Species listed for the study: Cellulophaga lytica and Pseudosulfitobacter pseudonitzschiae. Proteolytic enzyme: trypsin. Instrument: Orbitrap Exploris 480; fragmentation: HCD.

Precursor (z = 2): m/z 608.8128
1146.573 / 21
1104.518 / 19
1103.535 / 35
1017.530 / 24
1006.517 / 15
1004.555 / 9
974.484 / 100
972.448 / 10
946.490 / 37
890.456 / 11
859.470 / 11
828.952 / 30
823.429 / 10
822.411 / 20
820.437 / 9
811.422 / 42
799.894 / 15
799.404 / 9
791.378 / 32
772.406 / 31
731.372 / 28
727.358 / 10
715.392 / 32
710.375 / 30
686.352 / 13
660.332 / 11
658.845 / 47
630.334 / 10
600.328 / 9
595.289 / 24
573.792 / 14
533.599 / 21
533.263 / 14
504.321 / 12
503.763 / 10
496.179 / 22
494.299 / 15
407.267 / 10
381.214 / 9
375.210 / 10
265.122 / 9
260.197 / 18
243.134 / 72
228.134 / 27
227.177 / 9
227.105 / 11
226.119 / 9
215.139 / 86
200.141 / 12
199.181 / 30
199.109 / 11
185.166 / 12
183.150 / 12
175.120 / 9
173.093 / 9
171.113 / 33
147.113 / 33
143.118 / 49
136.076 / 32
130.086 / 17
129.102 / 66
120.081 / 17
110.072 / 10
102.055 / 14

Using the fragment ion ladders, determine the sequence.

In neutral form, the 2+ precursor at m/z 608.8128 has a mass of 1215.611 Da.

For the y series, read from the C-terminus and start from water plus a proton (19.018):
y1 147.113: +128.095 = K
y2 260.197: +113.084 = L/I
y3 407.267: +147.070 = F
y4 494.299: +87.032 = S
y6 710.375: +216.076 = tentatively C + L/I, or D + T, or E + S, order unknown
y7 811.422: +101.047 = T
y8 974.484: +163.062 = Y
y9 1103.535: +129.051 = E
Step from the final y ion to the whole peptide (MH+): 113.08 = L/I

Result: LEYT<gap 216.076>SFLK, incomplete where a mass is shown. Read L as L or I.

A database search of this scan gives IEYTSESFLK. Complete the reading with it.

216.076 Da is SE, whose residues add up to 216.075.
The peptide's calculated mass is 1215.602 Da.

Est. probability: 0.99
Peak assignments: [(102.055, "imm. E"), (120.081, "imm. F"), (129.102, "y1-H2O"), (130.086, "y1-NH3"), (136.076, "imm. Y"), (147.113, "y1"), (215.139, "a2"), (243.134, "b2"), (260.197, "y2"), (407.267, "y3"), (494.299, "y4"), (710.375, "y6"), (811.422, "y7"), (974.484, "y8"), (1103.535, "y9")]